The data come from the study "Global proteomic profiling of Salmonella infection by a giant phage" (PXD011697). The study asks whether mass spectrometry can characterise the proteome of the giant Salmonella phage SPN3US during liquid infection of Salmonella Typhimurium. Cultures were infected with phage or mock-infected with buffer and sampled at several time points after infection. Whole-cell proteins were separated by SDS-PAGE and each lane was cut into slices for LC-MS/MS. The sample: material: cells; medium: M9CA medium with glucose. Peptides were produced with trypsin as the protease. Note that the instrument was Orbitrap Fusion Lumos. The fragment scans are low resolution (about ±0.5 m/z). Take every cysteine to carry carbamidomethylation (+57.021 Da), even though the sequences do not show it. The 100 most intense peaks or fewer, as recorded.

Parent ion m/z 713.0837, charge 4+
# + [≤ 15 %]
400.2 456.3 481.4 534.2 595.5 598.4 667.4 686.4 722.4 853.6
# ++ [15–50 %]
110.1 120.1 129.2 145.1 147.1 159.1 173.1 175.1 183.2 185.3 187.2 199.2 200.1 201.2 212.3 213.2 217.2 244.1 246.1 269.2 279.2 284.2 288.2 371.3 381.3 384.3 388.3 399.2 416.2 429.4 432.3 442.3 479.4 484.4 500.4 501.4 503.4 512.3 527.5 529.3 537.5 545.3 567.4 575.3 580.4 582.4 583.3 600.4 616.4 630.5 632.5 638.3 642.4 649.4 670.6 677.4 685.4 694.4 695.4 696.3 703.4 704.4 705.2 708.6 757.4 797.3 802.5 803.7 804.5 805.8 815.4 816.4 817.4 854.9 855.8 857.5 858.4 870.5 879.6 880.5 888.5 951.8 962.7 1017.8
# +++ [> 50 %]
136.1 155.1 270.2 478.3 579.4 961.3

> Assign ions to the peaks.
147.1  y1
284.2  y2
381.3  y3
478.3  y4
579.4  y5
694.4  y6
857.5  y7
805.8  y14^2+
879.6  y15^2+
961.3  y16^2+
1017.8  y17^2+
854.9  y22^3+
173.1  b2
288.2  b3
703.4  b7
816.4  b8
129.2  y1-H2O
677.4  y6-NH3
270.2  b3-H2O
685.4  b7-H2O
145.1  a2
110.1  immonium H
120.1  immonium F
136.1  immonium Y
479.4  y4 M+1
580.4  y5 M+1
858.4  y7 M+1

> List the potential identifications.
ATDPNGFLLYFSDHGEEVYDTPPHK
Certainty: 99%

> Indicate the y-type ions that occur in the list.
y1, y2, y3, y4, y5, y6, y7, y14, y15, y16, y17 and y22.